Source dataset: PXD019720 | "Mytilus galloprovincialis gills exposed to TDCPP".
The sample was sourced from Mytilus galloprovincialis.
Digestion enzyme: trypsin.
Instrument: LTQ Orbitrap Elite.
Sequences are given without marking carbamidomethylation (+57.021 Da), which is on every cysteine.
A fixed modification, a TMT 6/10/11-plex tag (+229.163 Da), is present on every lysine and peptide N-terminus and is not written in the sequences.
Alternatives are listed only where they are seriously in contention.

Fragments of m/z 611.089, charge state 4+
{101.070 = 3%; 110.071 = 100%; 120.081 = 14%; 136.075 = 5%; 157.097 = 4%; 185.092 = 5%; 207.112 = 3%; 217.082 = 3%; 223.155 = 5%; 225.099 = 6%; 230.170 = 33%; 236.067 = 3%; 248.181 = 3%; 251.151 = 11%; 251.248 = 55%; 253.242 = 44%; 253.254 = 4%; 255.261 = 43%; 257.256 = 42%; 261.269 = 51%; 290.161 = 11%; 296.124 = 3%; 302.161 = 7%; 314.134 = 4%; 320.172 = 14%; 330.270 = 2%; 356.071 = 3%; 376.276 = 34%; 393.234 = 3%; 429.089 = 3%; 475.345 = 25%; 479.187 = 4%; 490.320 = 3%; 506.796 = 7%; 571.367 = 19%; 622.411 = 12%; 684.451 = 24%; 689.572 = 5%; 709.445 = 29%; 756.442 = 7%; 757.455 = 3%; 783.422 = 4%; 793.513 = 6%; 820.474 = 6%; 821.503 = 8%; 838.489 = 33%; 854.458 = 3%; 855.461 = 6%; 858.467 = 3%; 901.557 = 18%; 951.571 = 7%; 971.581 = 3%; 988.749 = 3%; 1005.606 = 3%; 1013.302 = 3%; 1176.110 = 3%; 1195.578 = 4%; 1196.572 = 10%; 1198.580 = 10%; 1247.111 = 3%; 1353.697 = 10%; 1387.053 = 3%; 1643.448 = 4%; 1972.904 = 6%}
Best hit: YFKDPEDHLESFVK
Conf.: 0.99
Also possible: none close
Modified residues: only the fixed ones
Theoretical neutral mass: 2440.3247 Da
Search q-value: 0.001
Taxon: Mytilus galloprovincialis
Residues the ladder does not order: F2-D4, P5-H8
Interpreted peaks:
{101.070 = 3% (?); 110.071 = 100% (immonium H); 120.081 = 14% (immonium F); 136.075 = 5% (immonium Y); 157.097 = 4% (?); 185.092 = 5% (?); 207.112 = 3% (?); 217.082 = 3% (?); 223.155 = 5% (?); 225.099 = 6% (?); 230.170 = 33% (intact tag); 236.067 = 3% (?); 248.181 = 3% (?); 251.151 = 11% (?); 251.248 = 55% (?); 253.242 = 44% (?); 253.254 = 4% (?); 255.261 = 43% (?); 257.256 = 42% (?); 261.269 = 51% (?); 290.161 = 11% (?); 296.124 = 3% (?); 302.161 = 7% (?); 314.134 = 4% (?); 320.172 = 14% (?); 330.270 = 2% (?); 356.071 = 3% (?); 376.276 = 34% (y1); 393.234 = 3% (b1); 429.089 = 3% (?); 475.345 = 25% (y2); 479.187 = 4% (int PEDH); 490.320 = 3% (?); 506.796 = 7% (b4++); 571.367 = 19% (?); 622.411 = 12% (y3); 684.451 = 24% (?); 689.572 = 5% (?); 709.445 = 29% (y4); 756.442 = 7% (?); 757.455 = 3% (?); 783.422 = 4% (?); 793.513 = 6% (?); 820.474 = 6% (y5-H2O); 821.503 = 8% (?); 838.489 = 33% (y5); 854.458 = 3% (?); 855.461 = 6% (?); 858.467 = 3% (?); 901.557 = 18% (?); 951.571 = 7% (y6); 971.581 = 3% (?); 988.749 = 3% (?); 1005.606 = 3% (?); 1013.302 = 3% (?); 1176.110 = 3% (?); 1195.578 = 4% (?); 1196.572 = 10% (?); 1198.580 = 10% (?); 1247.111 = 3% (?); 1353.697 = 10% (?); 1387.053 = 3% (?); 1643.448 = 4% (?); 1972.904 = 6% (?)}